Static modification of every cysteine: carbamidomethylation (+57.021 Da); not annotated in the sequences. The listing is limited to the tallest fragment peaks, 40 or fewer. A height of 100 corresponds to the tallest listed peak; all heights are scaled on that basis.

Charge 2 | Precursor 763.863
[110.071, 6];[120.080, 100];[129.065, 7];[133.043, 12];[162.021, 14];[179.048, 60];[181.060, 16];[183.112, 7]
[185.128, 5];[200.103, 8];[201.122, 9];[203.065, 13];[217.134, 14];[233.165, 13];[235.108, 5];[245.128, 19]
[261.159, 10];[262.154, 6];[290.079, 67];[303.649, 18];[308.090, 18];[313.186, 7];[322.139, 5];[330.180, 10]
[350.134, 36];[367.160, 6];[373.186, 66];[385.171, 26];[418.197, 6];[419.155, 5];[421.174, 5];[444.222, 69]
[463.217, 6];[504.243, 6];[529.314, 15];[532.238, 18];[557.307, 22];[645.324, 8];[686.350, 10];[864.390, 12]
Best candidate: SDFLSLPFQAIEC (secure, 99%)
Intensity explained: 81% | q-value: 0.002 | Source protein: Tudor and KH domain-containing protein (TDRKH, Q9Y2W6) | Position in protein: 407-419 | Organism: Homo sapiens | Measured neutral mass: 1525.711 Da | Residues the ladder does not order: S1-D2, S5-L6, P7-A10
Peak assignments:
120.080: immonium F
133.043: immonium C(cam)
179.048: y1
183.112: LS-H2O internal
185.128: AI internal
200.103: QA internal
201.122: LS internal
203.065: b2
217.134: PF-CO internal
233.165: FL-CO internal
245.128: PF internal
261.159: FL internal
290.079: y2-H2O
308.090: y2
313.186: QAI internal
322.139: a3
350.134: b3
373.186: PFQ internal
421.174: y3
444.222: PFQA internal
463.217: b4
532.238: b5-H2O
557.307: PFQAI internal
645.324: b6-H2O
686.350: PFQAIE internal
864.390: y7

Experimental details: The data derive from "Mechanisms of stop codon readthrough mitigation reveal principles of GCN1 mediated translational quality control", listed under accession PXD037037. Species in the dataset: Caenorhabditis elegans and Homo sapiens. Digestion was done with trypsin. Setup: Q Exactive HF, HCD.